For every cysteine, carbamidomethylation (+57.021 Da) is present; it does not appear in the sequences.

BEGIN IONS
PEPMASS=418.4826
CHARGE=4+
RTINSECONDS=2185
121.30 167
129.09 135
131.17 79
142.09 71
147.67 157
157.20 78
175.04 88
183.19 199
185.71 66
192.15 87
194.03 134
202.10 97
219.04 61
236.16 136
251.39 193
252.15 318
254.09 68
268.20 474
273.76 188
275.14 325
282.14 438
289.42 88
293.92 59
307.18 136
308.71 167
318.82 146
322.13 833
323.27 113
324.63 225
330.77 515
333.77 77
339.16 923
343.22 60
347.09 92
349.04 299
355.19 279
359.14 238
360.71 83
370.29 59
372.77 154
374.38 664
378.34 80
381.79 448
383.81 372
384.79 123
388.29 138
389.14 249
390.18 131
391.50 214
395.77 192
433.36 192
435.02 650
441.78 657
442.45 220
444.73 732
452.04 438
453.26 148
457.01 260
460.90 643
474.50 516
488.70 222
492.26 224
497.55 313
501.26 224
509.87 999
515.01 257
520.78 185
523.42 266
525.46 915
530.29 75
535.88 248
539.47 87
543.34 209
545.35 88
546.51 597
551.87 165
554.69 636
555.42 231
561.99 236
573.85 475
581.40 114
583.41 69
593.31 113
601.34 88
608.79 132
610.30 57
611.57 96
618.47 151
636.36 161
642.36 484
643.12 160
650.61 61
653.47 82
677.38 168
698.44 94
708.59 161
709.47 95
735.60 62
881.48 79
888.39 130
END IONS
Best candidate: [Formyl]-RHIQNIDIQHLAGK
Estimated confidence: fair
Labelled peaks: a1 157.20; y3 275.14; b4²⁺ 282.14; b2 322.13; b5²⁺ 339.16; y7²⁺ 383.81; y4 388.29; b6²⁺ 395.77; y9²⁺ 497.55; b8²⁺ 509.87; y5 525.46; y10²⁺ 554.69; b9²⁺ 573.85; y6-NH3 636.36; b10²⁺ 642.36; y6 653.47; b5 677.38; y8 881.48

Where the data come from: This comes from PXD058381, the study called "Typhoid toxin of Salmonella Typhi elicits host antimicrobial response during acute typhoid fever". The biological source of the sample is Homo sapiens. Conditions of this sample: material: blood plasma, immunodepleted of 14 abundant proteins. Peptides were generated by digestion with trypsin. Data were collected with CID fragmentation on LTQ Orbitrap Elite. Expect fragment mass errors of up to 0.5 m/z.